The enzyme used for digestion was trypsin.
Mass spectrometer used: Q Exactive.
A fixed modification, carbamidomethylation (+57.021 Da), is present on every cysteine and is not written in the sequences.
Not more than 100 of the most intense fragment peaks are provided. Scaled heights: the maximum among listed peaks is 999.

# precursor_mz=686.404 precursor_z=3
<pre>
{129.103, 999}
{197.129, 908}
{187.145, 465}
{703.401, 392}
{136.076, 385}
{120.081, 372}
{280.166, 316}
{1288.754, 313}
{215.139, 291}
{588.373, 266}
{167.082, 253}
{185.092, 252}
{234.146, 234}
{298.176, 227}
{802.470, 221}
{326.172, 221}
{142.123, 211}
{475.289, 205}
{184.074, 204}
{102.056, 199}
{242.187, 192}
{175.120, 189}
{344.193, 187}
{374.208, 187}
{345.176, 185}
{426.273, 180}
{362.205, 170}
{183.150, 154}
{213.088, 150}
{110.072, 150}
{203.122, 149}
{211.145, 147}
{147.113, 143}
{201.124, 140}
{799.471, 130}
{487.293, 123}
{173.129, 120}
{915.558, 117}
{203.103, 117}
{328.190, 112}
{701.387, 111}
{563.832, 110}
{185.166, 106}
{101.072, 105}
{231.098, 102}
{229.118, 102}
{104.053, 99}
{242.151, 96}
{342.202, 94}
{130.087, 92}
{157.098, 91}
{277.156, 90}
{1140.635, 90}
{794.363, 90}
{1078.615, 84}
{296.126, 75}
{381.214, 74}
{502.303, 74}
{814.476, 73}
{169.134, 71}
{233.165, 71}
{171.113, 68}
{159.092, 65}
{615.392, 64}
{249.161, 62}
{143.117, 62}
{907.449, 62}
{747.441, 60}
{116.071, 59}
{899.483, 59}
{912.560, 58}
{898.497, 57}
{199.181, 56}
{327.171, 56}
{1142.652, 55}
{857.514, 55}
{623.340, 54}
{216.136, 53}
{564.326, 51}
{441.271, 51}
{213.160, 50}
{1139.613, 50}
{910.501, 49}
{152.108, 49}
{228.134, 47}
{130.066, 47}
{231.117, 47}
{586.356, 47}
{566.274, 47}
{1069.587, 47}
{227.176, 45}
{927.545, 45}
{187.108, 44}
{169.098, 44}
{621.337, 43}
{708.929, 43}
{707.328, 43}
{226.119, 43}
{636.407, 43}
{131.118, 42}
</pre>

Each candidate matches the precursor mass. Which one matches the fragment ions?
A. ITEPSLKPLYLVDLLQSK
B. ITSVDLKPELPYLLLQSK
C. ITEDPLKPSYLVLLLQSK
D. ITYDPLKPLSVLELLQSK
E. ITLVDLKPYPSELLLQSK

Result: A, ITEPSLKPLYLVDLLQSK. A count of matched b and y ions gives 14 for A, 6 for B, 7 for C, 6 for D and 6 for E.

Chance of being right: 0.99
What each peak is:
- immonium Q, 101.072
- immonium E, 102.056
- y1-18, 129.103
- y1-17, 130.087
- immonium Y, 136.076
- y1, 147.113
- a2, 187.145
- b2-18, 197.129
- b2, 215.139
- y2-18, 216.136
- y2, 234.146
- int(PSL-18), 280.166
- int(PSL), 298.176
- b3-18, 326.172
- int(LVD), 328.190
- int(DLL), 342.202
- y3-18, 344.193
- y3-17, 345.176
- y3, 362.205
- int(PLY), 374.208
- int(PSLK), 426.273
- int(LVDL), 441.271
- y4, 475.289
- int(PLYL), 487.293
- int(KPLY), 502.303
- y5, 588.373
- b6-18, 623.340
- int(PSLKPL), 636.407
- int(PLYLVD), 701.387
- y6, 703.401
- y12^2, 708.929
- y7, 802.470
- y15^2, 857.514
- y8, 915.558
- y9, 1078.615
- b10, 1142.652
- y11, 1288.754